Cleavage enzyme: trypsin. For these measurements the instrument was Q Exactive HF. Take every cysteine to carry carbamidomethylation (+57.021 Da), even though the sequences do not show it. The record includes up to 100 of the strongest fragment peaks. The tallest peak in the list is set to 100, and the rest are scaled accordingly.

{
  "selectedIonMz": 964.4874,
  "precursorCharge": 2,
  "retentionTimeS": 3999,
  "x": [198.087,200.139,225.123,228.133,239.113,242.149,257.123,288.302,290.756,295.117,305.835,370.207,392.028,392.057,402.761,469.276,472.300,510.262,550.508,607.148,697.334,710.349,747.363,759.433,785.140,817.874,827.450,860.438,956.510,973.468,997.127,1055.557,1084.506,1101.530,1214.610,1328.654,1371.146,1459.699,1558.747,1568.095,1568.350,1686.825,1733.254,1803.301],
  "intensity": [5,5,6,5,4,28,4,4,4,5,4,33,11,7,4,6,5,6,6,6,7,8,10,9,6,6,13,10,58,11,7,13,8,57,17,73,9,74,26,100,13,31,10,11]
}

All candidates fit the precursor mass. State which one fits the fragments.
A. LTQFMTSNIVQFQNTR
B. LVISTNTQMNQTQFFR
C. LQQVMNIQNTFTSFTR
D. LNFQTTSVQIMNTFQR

Option: C; peptide: LQQVMNIQNTFTSFTR. b and y ions matched in the spectrum: 0 for A, 1 for B, 12 for C and 1 for D.

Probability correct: 99%
Fragment ions: int. QV-CO 200.139, b2-NH3 225.123, int. QV 228.133, b2 242.149, int. QQ 257.123, b3 370.207, b4 469.276, y4 510.262, b6-NH3 697.334, b7 827.450, y8 973.468, y9-NH3 1084.506, y9 1101.530, y10 1214.610, y11 1328.654, y12 1459.699, y13 1558.747, y14 1686.825